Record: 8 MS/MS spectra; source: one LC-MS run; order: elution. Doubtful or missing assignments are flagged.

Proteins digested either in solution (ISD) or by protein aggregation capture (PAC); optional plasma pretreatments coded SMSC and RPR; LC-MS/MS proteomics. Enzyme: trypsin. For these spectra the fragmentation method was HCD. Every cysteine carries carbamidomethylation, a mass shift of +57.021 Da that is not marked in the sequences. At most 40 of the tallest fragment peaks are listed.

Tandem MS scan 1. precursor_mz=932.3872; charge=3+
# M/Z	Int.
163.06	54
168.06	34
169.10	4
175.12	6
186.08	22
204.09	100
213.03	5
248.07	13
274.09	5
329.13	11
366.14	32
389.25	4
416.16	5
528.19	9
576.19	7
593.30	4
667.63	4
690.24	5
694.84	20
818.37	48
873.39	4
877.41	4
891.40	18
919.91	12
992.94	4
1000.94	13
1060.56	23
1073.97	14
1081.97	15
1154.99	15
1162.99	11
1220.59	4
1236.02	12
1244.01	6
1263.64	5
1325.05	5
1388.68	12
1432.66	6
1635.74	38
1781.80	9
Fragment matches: 168.06 (HexNAc-2H2O oxonium), 169.10 (internal PA), 175.12 (y1), 186.08 (HexNAc-H2O oxonium), 204.09 (HexNAc oxonium), 248.07 (b2), 329.13 (internal CPA), 366.14 (HexHexNAc oxonium), 389.25 (y3), 416.16 (b4), 528.19 (Hex2HexNAc oxonium), 576.19 (b5), 593.30 (y11^2), 667.63 (Y3^3), 818.37 (Y1^2), 891.40 (Y1+Fuc^2), 919.91 (Y2^2), 992.94 (Y2+Fuc^2), 1000.94 (Y3^2), 1081.97 (Y4^2), 1162.99 (Y5^2), 1432.66 (Y0), 1635.74 (Y1), 1781.80 (Y1+Fuc)
Putative peptide: SCPACPGSNITIR with an N-glycan of about 1362 Da, composition not settled, probability 90%

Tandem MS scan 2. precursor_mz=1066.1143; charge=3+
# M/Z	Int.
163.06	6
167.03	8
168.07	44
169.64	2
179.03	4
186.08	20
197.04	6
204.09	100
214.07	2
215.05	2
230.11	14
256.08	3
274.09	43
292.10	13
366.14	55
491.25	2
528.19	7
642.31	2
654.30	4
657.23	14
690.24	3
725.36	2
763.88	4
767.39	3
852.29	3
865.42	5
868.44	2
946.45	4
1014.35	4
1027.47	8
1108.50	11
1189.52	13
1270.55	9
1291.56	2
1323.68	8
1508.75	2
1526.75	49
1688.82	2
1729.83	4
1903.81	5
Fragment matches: 168.07 (HexNAc-2H2O oxonium), 186.08 (HexNAc-H2O oxonium), 204.09 (HexNAc oxonium), 274.09 (NeuAc-H2O oxonium), 292.10 (NeuAc oxonium), 366.14 (HexHexNAc oxonium), 491.25 (y4), 528.19 (Hex2HexNAc oxonium), 654.30 (y5), 657.23 (HexHexNAcNeuAc oxonium), 763.88 (Y1^2), 767.39 (y6), 865.42 (Y2^2), 868.44 (y7), 946.45 (Y3^2), 1027.47 (Y4^2), 1108.50 (Y5^2), 1323.68 (Y0), 1526.75 (Y1), 1729.83 (Y2)
Putative peptide: IVN[+1872.6505]ETLYENTK, probability 90%
Calculated mass: 3195.3223 Da; Bond coverage: 4 of 10

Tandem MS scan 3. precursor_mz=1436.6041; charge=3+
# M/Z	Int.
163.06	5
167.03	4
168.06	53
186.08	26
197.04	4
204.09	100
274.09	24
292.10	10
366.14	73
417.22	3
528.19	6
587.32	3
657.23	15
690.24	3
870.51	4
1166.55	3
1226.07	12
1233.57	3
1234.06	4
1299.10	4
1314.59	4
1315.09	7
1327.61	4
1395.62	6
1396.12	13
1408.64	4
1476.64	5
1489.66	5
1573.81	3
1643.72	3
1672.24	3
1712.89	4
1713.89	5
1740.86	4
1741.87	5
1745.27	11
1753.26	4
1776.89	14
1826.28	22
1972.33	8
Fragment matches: 168.06 (HexNAc-2H2O oxonium), 186.08 (HexNAc-H2O oxonium), 204.09 (HexNAc oxonium), 274.09 (NeuAc-H2O oxonium), 292.10 (NeuAc oxonium), 366.14 (HexHexNAc oxonium), 417.22 (y3), 528.19 (Hex2HexNAc oxonium), 587.32 (y5), 657.23 (HexHexNAcNeuAc oxonium), 870.51 (y8), 1233.57 (Y5^2), 1234.06 (Y5^2+i), 1573.81 (Y0), 1776.89 (Y1)
Putative peptide: NM[+15.9949]SNQLGLLAVNQR, glycosylated (about 2733 Da of glycan, composition uncertain), taking the precursor as the M+1 isotope peak, probability 90%

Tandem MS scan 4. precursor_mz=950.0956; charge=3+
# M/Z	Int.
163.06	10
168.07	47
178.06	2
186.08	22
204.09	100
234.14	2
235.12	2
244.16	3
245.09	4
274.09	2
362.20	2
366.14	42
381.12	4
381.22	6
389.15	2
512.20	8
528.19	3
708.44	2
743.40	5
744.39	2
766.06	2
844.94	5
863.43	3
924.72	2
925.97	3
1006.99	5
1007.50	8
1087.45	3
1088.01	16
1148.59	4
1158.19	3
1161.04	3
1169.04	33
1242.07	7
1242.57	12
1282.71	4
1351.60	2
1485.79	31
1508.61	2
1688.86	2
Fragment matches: 168.07 (HexNAc-2H2O oxonium), 186.08 (HexNAc-H2O oxonium), 204.09 (HexNAc oxonium), 235.12 (internal HP), 244.16 (y2), 366.14 (HexHexNAc oxonium), 381.22 (y3), 512.20 (HexHexNAcFuc oxonium), 528.19 (Hex2HexNAc oxonium), 708.44 (y6), 743.40 (Y1^2), 844.94 (Y2^2), 925.97 (Y3^2), 1006.99 (Y4^2), 1007.50 (Y4^2+i), 1088.01 (Y5^2), 1282.71 (Y0), 1485.79 (Y1), 1688.86 (Y2)
Putative peptide: AEFN[+1565.5601]ITLIHPK, probability 90%
Calculated mass: 2847.2683 Da; Bond coverage: 3 of 10

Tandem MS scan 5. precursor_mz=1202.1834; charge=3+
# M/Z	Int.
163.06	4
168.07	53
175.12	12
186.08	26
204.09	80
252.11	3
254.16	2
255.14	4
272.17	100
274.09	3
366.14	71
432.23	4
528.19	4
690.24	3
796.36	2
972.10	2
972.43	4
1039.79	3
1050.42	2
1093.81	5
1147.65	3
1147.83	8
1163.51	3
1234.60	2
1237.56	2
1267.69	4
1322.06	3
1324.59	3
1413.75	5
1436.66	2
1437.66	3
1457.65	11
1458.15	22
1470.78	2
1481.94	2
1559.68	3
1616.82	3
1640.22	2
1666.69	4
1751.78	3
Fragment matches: 168.07 (HexNAc-2H2O oxonium), 175.12 (y1), 186.08 (HexNAc-H2O oxonium), 204.09 (HexNAc oxonium), 252.11 (b2), 254.16 (y2-H2O), 255.14 (y2-NH3), 272.17 (y2), 366.14 (HexHexNAc oxonium), 528.19 (Hex2HexNAc oxonium), 972.10 (Y1^3), 972.43 (Y1^3+i), 1039.79 (Y2^3), 1093.81 (Y3^3), 1147.83 (Y4^3), 1234.60 (y11), 1436.66 (y13), 1437.66 (y13+i), 1457.65 (Y1^2), 1458.15 (Y1^2+i), 1640.22 (Y3^2), 1751.78 (y15)
Putative peptide: HNNDTQHIWESDSNEFSVIADPR, glycosylated (about 892 Da of glycan, composition uncertain), taking the precursor as the M+1 isotope peak, probability 90%

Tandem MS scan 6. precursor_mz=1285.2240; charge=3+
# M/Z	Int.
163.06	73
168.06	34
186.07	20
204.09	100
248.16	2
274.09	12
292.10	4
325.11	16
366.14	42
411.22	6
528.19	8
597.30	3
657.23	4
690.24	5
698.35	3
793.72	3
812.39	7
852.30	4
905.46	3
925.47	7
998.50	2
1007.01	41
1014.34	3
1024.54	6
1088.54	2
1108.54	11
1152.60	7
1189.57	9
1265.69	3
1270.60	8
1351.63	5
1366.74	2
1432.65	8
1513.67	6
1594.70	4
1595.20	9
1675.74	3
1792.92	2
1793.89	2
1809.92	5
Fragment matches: 168.06 (HexNAc-2H2O oxonium), 186.07 (HexNAc-H2O oxonium), 204.09 (HexNAc oxonium), 248.16 (y2), 274.09 (NeuAc-H2O oxonium), 292.10 (NeuAc oxonium), 366.14 (HexHexNAc oxonium), 411.22 (y3), 528.19 (Hex2HexNAc oxonium), 597.30 (y4), 657.23 (HexHexNAcNeuAc oxonium), 698.35 (y5), 812.39 (y6), 905.46 (Y0^2), 925.47 (y7), 1007.01 (Y1^2), 1024.54 (y8), 1108.54 (Y2^2), 1152.60 (y9), 1189.57 (Y3^2), 1265.69 (y10), 1270.60 (Y4^2), 1351.63 (Y5^2), 1366.74 (y11), 1809.92 (Y0)
Putative peptide: LNDTTLQVLNTWYTK carrying about 2044 Da of N-glycan of unsettled composition, probability 90%

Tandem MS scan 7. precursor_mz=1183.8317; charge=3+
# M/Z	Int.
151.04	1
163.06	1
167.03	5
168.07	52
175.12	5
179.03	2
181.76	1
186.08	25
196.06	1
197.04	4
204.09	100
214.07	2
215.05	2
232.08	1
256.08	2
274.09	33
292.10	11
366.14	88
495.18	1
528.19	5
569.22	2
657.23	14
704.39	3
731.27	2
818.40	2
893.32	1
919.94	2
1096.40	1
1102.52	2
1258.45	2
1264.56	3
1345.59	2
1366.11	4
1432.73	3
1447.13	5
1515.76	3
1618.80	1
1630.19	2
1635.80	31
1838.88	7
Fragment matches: nothing assigned
Putative peptide: unknown

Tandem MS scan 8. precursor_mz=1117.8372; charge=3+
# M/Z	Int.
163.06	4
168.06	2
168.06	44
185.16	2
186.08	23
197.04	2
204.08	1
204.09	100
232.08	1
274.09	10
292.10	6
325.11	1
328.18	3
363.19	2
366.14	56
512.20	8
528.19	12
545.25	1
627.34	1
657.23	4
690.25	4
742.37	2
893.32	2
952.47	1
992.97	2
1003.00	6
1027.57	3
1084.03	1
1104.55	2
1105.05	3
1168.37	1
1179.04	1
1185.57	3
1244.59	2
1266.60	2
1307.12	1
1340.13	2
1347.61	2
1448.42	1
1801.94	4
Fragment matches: 168.06 (HexNAc-2H2O oxonium), 185.16 (a2), 186.08 (HexNAc-H2O oxonium), 204.09 (HexNAc oxonium), 328.18 (b3), 363.19 (y3), 366.14 (HexHexNAc oxonium), 512.20 (HexHexNAcFuc oxonium), 528.19 (Hex2HexNAc oxonium), 627.34 (b5), 742.37 (b6), 1003.00 (Y1^2), 1104.55 (Y2^2), 1105.05 (Y2^2+i), 1185.57 (Y3^2), 1266.60 (Y4^2), 1347.61 (Y5^2), 1801.94 (Y0)
Putative peptide: VIDLWDLAQSANLTDK with an N-glycan of about 1550 Da, composition not settled, probability 90%